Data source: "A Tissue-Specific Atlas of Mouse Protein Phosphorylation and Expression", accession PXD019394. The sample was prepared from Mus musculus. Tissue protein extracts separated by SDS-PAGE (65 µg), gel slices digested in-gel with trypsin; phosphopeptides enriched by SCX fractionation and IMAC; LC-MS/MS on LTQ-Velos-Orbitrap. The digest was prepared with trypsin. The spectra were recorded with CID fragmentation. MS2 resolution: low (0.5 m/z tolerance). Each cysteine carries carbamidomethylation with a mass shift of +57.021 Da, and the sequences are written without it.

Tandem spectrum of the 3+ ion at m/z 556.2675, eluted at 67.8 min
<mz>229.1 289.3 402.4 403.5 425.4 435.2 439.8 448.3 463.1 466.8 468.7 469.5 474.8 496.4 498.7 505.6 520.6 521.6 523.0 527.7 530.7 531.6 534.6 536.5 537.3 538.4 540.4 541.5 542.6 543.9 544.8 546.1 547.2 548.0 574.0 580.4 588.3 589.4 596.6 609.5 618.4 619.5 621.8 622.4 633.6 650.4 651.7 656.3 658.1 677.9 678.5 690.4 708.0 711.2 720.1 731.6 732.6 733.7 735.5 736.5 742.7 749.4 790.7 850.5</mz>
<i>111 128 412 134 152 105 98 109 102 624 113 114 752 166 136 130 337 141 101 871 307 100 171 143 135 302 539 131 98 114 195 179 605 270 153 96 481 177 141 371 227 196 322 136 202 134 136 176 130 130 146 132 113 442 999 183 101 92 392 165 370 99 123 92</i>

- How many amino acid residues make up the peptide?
  Number of residues: 13.

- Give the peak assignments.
  y2 +NR = 289.3, y3 +L = 402.4, y7++ = 466.8, y9++ +YF = 621.8, y11++ +PV = 720.1, b2 +ID = 229.1, b4 +PV = 425.4, b6 +YF = 735.5, b7 +D = 850.5, b10++ +DNW = 633.6, y8++ or b9++ = 540.4, y4 or b5 = 588.3, y3 isotope = 403.5, b6 isotope = 736.5

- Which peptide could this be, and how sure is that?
  #1 IDPVYFDDNWLNR, high